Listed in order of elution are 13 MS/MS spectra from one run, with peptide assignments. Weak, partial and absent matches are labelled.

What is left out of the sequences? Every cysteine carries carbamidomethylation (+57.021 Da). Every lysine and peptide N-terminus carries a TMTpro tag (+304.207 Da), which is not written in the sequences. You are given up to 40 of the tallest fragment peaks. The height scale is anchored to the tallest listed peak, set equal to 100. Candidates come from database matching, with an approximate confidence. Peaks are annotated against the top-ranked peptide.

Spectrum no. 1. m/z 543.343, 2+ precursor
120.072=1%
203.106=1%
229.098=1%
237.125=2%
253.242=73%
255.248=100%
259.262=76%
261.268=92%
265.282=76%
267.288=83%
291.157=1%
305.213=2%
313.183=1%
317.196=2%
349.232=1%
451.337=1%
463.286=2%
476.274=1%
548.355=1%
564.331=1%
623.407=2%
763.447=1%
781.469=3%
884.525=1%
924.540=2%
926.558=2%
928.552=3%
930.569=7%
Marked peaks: nothing assigned
Leading candidate: unknown
Neutral mass: 1084.671 Da

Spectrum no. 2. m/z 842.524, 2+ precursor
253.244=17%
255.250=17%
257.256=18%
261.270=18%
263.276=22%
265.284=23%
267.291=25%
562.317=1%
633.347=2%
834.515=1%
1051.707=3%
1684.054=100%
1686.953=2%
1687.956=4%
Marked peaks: y4 (1051.707); b2 (562.317); b3 (633.347); precursor (1684.054)
Leading candidate: QEAPAKK
Conf.: 0.55
Not ruled out: another sequence or form [0.45]
Neutral mass: 1683.033 Da

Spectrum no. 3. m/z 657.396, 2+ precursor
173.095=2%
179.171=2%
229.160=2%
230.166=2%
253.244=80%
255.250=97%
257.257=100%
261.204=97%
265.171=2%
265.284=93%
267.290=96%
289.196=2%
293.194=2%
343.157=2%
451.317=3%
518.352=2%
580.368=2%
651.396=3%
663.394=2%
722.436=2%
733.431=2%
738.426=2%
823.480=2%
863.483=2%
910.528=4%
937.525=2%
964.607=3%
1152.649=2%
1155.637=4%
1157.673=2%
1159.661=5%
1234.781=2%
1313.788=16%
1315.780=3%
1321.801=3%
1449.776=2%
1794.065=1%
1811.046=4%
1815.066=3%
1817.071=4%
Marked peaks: y1 (451.317); y2 (580.368); y3 (651.396); y4 (722.436); y5 (823.480); y6 (910.528); b4 (663.394); b6 (863.483); precursor (1313.788)
Leading candidate: VSTAAEK
Conf.: 0.90
Backbone bonds with an ion: 6 of 6 | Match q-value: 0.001 | Neutral mass: 1312.777 Da

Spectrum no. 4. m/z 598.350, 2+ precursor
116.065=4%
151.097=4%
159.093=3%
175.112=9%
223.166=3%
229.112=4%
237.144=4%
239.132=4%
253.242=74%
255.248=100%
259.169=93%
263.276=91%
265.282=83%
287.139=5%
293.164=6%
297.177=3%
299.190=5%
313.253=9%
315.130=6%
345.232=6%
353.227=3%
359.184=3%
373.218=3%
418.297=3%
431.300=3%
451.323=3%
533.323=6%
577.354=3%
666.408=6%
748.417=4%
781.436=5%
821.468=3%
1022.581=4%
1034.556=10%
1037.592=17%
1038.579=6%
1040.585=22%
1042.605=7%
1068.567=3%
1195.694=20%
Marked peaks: b6 (821.468); precursor (1195.694)
Leading candidate: AISSSAISR
Conf.: 0.35
Not ruled out: another sequence or form [0.65]
Neutral mass: 1194.685 Da

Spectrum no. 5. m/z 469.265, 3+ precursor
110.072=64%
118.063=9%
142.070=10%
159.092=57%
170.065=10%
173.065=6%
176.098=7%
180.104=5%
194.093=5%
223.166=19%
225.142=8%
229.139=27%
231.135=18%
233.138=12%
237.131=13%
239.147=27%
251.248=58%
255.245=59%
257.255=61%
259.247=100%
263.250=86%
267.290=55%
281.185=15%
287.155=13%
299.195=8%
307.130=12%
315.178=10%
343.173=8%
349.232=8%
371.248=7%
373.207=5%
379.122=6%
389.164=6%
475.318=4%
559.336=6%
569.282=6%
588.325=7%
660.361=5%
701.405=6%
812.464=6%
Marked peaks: nothing assigned
Leading candidate: no reliable match
Neutral mass: 1404.773 Da

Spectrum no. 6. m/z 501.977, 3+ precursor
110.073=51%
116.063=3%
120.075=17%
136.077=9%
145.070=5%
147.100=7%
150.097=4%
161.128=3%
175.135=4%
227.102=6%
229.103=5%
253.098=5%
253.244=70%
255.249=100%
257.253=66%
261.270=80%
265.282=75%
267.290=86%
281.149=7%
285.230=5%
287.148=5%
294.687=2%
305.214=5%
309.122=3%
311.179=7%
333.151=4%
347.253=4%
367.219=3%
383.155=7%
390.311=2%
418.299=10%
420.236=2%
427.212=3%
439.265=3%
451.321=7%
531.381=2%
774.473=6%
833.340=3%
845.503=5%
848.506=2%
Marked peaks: y1 (451.321); b1 (418.299); b2 (531.381); b5 (774.473); b6 (845.503); a1 (390.311); imm H (110.073); cleaved tag (305.214)
Leading candidate: IIEGGAAHK
Conf.: 0.55
Not ruled out: another sequence or form [0.45]
Neutral mass: 1502.909 Da

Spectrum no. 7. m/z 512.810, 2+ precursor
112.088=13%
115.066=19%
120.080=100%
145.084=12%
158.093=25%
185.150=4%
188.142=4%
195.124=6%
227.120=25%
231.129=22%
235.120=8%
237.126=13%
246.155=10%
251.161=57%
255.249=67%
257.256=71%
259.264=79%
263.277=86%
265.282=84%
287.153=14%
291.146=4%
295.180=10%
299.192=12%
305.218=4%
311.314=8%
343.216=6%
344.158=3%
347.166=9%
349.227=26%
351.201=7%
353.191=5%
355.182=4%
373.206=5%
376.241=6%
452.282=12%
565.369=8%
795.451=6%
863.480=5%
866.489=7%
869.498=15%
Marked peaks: nothing assigned
Leading candidate: not identified
Neutral mass: 1023.605 Da

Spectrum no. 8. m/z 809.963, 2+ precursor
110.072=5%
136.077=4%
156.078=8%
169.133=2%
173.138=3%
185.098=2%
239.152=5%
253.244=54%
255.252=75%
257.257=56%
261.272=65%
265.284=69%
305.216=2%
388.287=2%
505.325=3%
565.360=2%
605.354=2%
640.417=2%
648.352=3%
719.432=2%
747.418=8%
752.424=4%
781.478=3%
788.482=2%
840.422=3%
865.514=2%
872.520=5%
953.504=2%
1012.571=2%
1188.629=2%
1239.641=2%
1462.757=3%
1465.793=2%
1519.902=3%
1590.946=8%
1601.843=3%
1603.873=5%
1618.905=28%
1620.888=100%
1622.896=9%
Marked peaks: nothing assigned
Leading candidate: unknown
Neutral mass: 1617.911 Da

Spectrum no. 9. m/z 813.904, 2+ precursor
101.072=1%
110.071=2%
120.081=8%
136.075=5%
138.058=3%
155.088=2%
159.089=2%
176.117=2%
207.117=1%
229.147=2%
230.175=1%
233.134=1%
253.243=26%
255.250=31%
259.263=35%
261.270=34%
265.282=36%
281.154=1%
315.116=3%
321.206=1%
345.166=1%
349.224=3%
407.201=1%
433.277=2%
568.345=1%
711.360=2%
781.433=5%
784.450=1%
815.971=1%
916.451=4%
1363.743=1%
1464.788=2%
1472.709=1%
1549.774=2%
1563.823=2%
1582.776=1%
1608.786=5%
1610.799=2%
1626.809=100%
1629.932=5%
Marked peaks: nothing assigned
Leading candidate: none found
Neutral mass: 1625.793 Da

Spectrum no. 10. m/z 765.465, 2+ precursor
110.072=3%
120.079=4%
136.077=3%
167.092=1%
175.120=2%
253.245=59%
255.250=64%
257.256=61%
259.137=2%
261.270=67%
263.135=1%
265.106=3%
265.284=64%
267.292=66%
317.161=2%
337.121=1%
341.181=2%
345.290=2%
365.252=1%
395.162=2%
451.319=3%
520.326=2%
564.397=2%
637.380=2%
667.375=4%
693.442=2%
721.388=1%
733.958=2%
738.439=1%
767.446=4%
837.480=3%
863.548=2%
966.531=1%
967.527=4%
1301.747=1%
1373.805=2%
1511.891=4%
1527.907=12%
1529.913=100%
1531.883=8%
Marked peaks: nothing assigned
Leading candidate: no reliable match
Neutral mass: 1528.915 Da

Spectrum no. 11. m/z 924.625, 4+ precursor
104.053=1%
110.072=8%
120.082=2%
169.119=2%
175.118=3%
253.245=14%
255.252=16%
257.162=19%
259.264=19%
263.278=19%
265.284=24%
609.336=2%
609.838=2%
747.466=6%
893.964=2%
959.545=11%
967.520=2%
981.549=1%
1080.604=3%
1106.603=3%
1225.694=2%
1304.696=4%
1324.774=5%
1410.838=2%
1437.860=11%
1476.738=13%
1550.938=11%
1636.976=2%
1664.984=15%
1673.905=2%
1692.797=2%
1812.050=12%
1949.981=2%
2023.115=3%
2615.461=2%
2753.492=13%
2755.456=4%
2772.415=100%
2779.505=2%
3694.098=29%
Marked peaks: nothing assigned
Leading candidate: not identified
Neutral mass: 3694.471 Da
A peptide near this m/z would explain some peaks: DKFPEVIINFPDPAQK/3 at m/z 924.20, with y4 (747.466); y6 (959.545); b6 (1324.774); b7 (1437.860); b8 (1550.938); b9 (1664.984); b10 (1812.050)

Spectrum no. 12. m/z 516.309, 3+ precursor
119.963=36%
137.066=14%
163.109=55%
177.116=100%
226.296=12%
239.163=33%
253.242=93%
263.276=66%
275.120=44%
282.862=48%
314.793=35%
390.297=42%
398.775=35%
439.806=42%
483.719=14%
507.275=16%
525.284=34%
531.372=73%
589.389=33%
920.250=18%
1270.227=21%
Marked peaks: nothing assigned
Leading candidate: unknown
Neutral mass: 1545.905 Da

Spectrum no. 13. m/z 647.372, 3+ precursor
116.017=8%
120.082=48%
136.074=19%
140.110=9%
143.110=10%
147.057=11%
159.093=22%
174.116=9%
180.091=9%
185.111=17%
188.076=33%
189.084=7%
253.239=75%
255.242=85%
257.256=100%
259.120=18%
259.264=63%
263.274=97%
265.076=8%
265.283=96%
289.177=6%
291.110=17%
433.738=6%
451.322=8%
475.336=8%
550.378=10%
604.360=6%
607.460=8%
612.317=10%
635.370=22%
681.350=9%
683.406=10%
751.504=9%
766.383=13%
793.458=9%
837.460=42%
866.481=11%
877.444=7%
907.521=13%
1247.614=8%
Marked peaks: y1 (451.322); y2 (550.378); y5 (837.460); b5 (907.521); imm F (120.082)
Leading candidate: FEGRLVPDGDVK
Conf.: 0.25
Not ruled out: another sequence or form [0.75]
Neutral mass: 1939.094 Da

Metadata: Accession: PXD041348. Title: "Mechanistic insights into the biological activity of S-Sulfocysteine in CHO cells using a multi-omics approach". Derived from Cricetulus griseus. Sample details: run type: fraction series; strain: CHO-K1 GS; material: cells; extract: tryptic peptides, high pH reversed-phase fraction; fraction: fraction 3. Protein digestion was performed with trypsin. Spectra from timsTOF Pro.